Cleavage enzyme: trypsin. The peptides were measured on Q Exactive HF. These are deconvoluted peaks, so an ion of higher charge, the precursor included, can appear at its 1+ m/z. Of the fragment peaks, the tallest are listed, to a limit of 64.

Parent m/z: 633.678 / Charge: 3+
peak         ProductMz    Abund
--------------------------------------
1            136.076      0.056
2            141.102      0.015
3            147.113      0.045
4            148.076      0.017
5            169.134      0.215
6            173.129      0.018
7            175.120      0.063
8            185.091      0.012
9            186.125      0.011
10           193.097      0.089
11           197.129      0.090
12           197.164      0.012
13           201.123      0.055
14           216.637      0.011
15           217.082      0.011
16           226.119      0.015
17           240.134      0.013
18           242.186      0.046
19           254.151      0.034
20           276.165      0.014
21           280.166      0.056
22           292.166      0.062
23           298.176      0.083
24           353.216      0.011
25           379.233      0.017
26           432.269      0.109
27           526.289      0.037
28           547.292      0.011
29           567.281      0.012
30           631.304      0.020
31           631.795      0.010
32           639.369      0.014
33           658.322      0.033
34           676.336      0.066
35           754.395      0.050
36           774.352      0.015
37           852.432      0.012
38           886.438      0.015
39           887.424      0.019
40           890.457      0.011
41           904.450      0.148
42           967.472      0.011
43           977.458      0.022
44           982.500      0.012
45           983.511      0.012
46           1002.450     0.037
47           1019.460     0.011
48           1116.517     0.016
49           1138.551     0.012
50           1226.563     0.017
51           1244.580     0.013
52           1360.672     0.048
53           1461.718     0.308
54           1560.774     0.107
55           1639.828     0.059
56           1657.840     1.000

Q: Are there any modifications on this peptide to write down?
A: Nope.

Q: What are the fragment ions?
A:
m/z 1657.840: y14
m/z 1461.718: y12
m/z 169.134: PV-CO internal
m/z 904.450: y7
m/z 432.269: y3
m/z 1560.774: y13
m/z 197.129: PV internal
m/z 298.176: PVT internal
m/z 676.336: y5
m/z 175.120: y1
m/z 1639.828: y14-H2O
m/z 280.166: PVT-H2O internal
m/z 201.123: VT internal
m/z 1360.672: y11
m/z 242.186: b2
m/z 1002.450: y8-NH3
m/z 526.289: PVTVE internal
m/z 658.322: y5-H2O
m/z 631.304: y10 2+
m/z 887.424: y7-NH3
m/z 173.129: VT-CO internal
m/z 886.438: y7-H2O
m/z 276.165: y2
m/z 639.369: PVTVEL internal
m/z 1244.580: y10-NH3
m/z 216.637: y3 2+
m/z 1019.460: y8
m/z 547.292: y4

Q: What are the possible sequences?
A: IKPVTVELDLDEDRTR (confident, 99%)

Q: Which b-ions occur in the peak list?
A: b2.

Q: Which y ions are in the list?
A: y1, y2, y3, y4, y5, y7, y8, y10, y11, y12, y13 and y14.

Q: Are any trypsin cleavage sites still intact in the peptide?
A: 1, C-terminal to R14.

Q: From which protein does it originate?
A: Septin-type G domain-containing protein (BJF96_g4810, A0A2J8DL80), residues 62 to 77.